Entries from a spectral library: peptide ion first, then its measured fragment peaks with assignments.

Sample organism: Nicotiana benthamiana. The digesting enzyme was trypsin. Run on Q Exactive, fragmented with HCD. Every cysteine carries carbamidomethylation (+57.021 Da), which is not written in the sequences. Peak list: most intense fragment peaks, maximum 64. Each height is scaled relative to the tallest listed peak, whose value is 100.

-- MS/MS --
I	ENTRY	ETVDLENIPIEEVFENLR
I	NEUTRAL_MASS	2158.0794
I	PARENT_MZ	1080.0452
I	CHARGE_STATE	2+
- 1245.646 | 100 = y_10
- 1472.764 | 12 = y_12
- 852.434 | 10
- 1358.738 | 9 = y_11
- 1601.800 | 8 = y_13
- 540.265 | 8 = b_5-H2O
- 861.930 | 8
- 914.444 | 7 = b_8
- 1722.844 | 7
- 427.181 | 7 = b_4-H2O
- 896.438 | 7 = b_8-H2O
- 1338.683 | 6
- 669.304 | 5 = b_6-H2O
- 1554.750 | 5
- 1036.544 | 5
- 472.275 | 5
- 445.189 | 5 = b_4
- 678.356 | 4 = y_5
- 1035.518 | 4 = y_8
- 965.510 | 4
- 1400.629 | 4
- 687.318 | 4 = b_6
- 1194.622 | 4
- 1453.708 | 4
- 801.358 | 4 = b_7
- 784.342 | 4 = b_7-NH3
- 385.172 | 4
- 175.119 | 4 = y_1
- 213.086 | 3 = b_2-H2O
- 366.130 | 3
- 312.156 | 3 = b_3-H2O
- 357.176 | 3 = int. LEN
- 585.287 | 3
- 906.460 | 3 = y_7
- 279.096 | 3
- 783.347 | 3 = b_7-H2O
- 1228.606 | 3 = y_10-NH3
- 558.277 | 3 = b_5
- 169.096 | 3
- 402.246 | 3 = y_3
- 879.419 | 3
- 294.143 | 2
- 512.270 | 2
- 358.161 | 2 = int. DLE
- 201.123 | 2 = int. TV
- 688.301 | 2
- 243.132 | 2 = int. LE
- 229.118 | 2 = int. DL
- 231.098 | 2 = b_2
- 646.257 | 2
- 844.407 | 2
- 1195.611 | 2
- 472.207 | 2
- 1281.657 | 2
- 1340.667 | 2
- 916.449 | 2
- 228.135 | 2 = int. NI
- 348.119 | 2
- 531.287 | 2 = y_4
- 1829.912 | 2 = y_15
- 1583.724 | 2
- 967.483 | 2
- 419.156 | 2
- 668.327 | 2
Confidence: 99%

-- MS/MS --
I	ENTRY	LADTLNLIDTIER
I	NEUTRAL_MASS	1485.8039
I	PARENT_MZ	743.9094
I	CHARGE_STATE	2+
- 973.530 | 100 = y_8
- 746.404 | 70 = y_6
- 859.487 | 46 = y_7
- 633.320 | 40 = y_5
- 1086.612 | 34 = y_9
- 1302.686 | 28 = y_11
- 518.293 | 27 = y_4
- 175.119 | 23 = y_1
- 185.128 | 22 = b_2
- 157.134 | 20 = a_2
- 187.144 | 20 = int. TL-CO
- 401.204 | 19 = b_4
- 383.192 | 18 = b_4-H2O
- 1187.659 | 16 = y_10
- 300.155 | 15 = b_3
- 217.082 | 14 = int. DT
- 288.203 | 13
- 215.138 | 13 = int. TL
- 288.118 | 12 = int. ADT
- 956.511 | 11 = y_8-NH3
- 1008.536 | 11
- 228.134 | 10 = int. LN
- 173.128 | 8
- 197.128 | 8 = int. TL-H2O
- 270.108 | 8 = int. ADT-H2O
- 611.301 | 8 = b_6-NH3
- 486.290 | 7 = a_5
- 741.414 | 7 = b_7
- 200.139 | 7 = int. LN-CO
- 628.333 | 7 = b_6
- 312.155 | 7 = int. DTL-H2O
- 943.520 | 6
- 957.501 | 6
- 183.113 | 6
- 304.162 | 6 = y_2
- 169.134 | 6
- 853.443 | 6
- 514.285 | 6 = b_5
- 329.181 | 6 = int. TLN
- 159.092 | 5
- 991.492 | 5
- 1373.707 | 5
- 330.166 | 5 = int. DTL
- 724.379 | 5 = b_7-NH3
- 468.279 | 5
- 357.176 | 5
- 779.955 | 5
- 227.175 | 5 = int. LI
- 201.123 | 5
- 442.267 | 5 = int. TLNL
- 600.316 | 5
- 1155.545 | 5
- 227.139 | 5
- 183.149 | 5
- 157.097 | 5
- 296.197 | 4
- 171.113 | 4
- 1285.667 | 4 = y_11-NH3
- 661.347 | 4
- 746.538 | 4
- 1042.584 | 4
- 496.278 | 4 = b_5-H2O
- 984.497 | 4
- 373.209 | 4 = a_4
Confidence: 99%

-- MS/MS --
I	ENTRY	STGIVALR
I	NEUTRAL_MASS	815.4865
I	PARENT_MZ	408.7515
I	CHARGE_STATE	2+
- 628.413 | 100 = y_6
- 458.308 | 74 = y_4
- 173.128 | 54
- 201.123 | 42
- 701.431 | 39
- 175.119 | 34 = y_1
- 630.391 | 34
- 161.092 | 27 = a_2
- 616.368 | 24
- 157.133 | 24 = int. AL-CO
- 228.098 | 23 = b_3-H2O
- 359.240 | 17 = y_3
- 502.337 | 17
- 244.165 | 16
- 189.087 | 15 = b_2
- 587.298 | 14
- 185.128 | 12 = int. AL
- 306.696 | 11
- 185.165 | 11
- 271.178 | 10 = y_2-NH3
- 159.077 | 10 = int. TG
- 199.180 | 10
- 171.076 | 10 = b_2-H2O
- 158.092 | 9 = y_1-NH3
- 234.122 | 9
- 646.330 | 8
- 348.171 | 8
- 571.393 | 8 = y_5
- 617.356 | 8
- 215.140 | 7
- 288.203 | 7 = y_2
- 246.109 | 7 = b_3
- 183.113 | 7
- 503.276 | 7
- 372.192 | 7
- 516.137 | 7
- 374.687 | 6
- 197.130 | 6
- 229.767 | 6
- 399.738 | 6
- 239.905 | 6
- 244.796 | 5
Confidence: 99%

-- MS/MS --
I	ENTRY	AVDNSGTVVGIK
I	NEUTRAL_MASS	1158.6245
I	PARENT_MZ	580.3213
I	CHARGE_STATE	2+
- 989.523 | 100 = y_10
- 171.112 | 50 = b_2
- 568.343 | 45
- 167.055 | 42
- 673.421 | 39 = y_7
- 760.455 | 32 = y_8
- 357.066 | 32
- 972.499 | 30 = y_10-NH3
- 874.498 | 29 = y_9
- 317.217 | 24 = y_3
- 476.004 | 24
- 356.069 | 23
- 416.286 | 21 = y_4
- 752.411 | 20
- 198.087 | 19
- 591.259 | 18
- 175.119 | 18
- 389.183 | 17
- 251.101 | 17
- 261.155 | 17
- 159.091 | 16
- 226.118 | 15
- 290.116 | 15
- 355.070 | 15
- 897.379 | 14
- 833.383 | 14
- 471.293 | 13
- 286.139 | 13 = b_3
- 239.094 | 12
- 419.995 | 12
- 406.728 | 11
- 201.122 | 11
- 477.001 | 11
- 734.361 | 11
- 920.470 | 11
- 301.059 | 11
- 522.784 | 11
- 286.008 | 11
- 349.685 | 11
- 170.060 | 10
- 262.121 | 10
- 216.101 | 10
- 168.056 | 10
- 770.420 | 10
- 406.228 | 10
- 475.003 | 10
- 287.007 | 9
- 299.062 | 9
- 325.186 | 9
- 363.682 | 9
- 360.030 | 9
- 571.289 | 9
- 515.358 | 9 = y_5
- 173.091 | 8
- 215.102 | 8
- 285.009 | 8
- 522.275 | 8
- 175.087 | 8
- 713.319 | 8
- 241.091 | 8
- 606.310 | 8
- 275.208 | 8
- 183.149 | 8
- 857.475 | 8 = y_9-NH3
Confidence: 99%

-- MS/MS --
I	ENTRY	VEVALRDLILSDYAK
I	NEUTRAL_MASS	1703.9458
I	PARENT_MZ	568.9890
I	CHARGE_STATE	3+
- 738.924 | 100 = y_13++
- 526.298 | 91
- 201.123 | 70 = a_2
- 229.118 | 62 = b_2
- 299.134 | 46
- 412.218 | 43
- 552.277 | 42
- 803.444 | 41 = y_14++
- 394.207 | 38
- 689.389 | 37 = y_12++
- 429.244 | 36
- 384.223 | 34
- 1096.630 | 25
- 696.354 | 25 = y_6
- 583.271 | 23 = y_5
- 705.891 | 21
- 381.212 | 21 = y_3
- 212.102 | 19
- 183.113 | 18
- 218.150 | 18 = y_2
- 551.290 | 18
- 896.518 | 18 = b_8
- 281.125 | 16
- 477.760 | 15
- 452.207 | 14
- 534.264 | 14
- 175.119 | 14
- 159.092 | 14
- 200.139 | 13 = y_2-H2O
- 339.165 | 13
- 472.249 | 13
- 541.288 | 12
- 598.349 | 12
- 357.175 | 12
- 597.851 | 12
- 294.181 | 12
- 228.133 | 11
- 997.561 | 11
- 298.138 | 11
- 255.144 | 11
- 415.228 | 11
- 366.211 | 10
- 173.127 | 10
- 341.218 | 10
- 230.117 | 10
- 783.435 | 10 = b_7
- 781.486 | 10
- 1225.676 | 9
- 155.081 | 9
- 794.940 | 9
- 496.623 | 8
- 185.164 | 8
- 1330.736 | 8
- 158.092 | 8
- 337.185 | 8
- 809.432 | 8 = y_7
- 524.275 | 7
- 242.148 | 7
- 1259.698 | 7
- 496.237 | 7 = y_4
- 213.159 | 7
- 271.176 | 7
- 284.159 | 7
- 1009.590 | 7
Confidence: 99%